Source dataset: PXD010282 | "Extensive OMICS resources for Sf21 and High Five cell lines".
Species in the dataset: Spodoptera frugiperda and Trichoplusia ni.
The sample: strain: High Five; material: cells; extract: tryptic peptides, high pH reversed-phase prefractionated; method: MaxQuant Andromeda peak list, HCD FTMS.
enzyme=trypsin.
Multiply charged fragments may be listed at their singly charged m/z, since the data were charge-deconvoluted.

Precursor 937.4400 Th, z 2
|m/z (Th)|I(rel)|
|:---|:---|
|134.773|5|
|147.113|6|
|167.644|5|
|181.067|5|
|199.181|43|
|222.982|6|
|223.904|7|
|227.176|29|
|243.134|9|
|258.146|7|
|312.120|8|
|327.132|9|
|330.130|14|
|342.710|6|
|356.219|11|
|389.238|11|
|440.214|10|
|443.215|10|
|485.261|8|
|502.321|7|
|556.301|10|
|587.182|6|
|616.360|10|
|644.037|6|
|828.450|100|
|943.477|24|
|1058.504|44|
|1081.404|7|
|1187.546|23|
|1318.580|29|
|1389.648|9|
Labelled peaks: y1 (147.113) | y3 (389.238) | y4 (502.321) | y5 (616.360) | y7 (828.450) | y8 (943.477) | y9 (1058.504) | y10 (1187.546) | y11 (1318.580) | b2 (227.176) | b3 (356.219) | b4 (485.261) | b5 (556.301) | y2-H2O (258.146) | a2 (199.181) | int. LE (243.134) | int. EEA-H2O (312.120) | int. PDN (327.132) | int. EEA (330.130) | int. PDNL (440.214) | int. LEEA (443.215)
Candidate peptides:
- ILEEAMEN[Deamidated]DPDNLIEK: 99%
Precursor error: -0.4 ppm
Cleavages seen: 12 of 15
Protein match: Sterol carrier protein 2 (LOC113497353, A0A7E5VWG5)
Residues: 421-436
Measured neutral mass: 1872.865 Da
Order taken from the database: P10-D11, I14-E15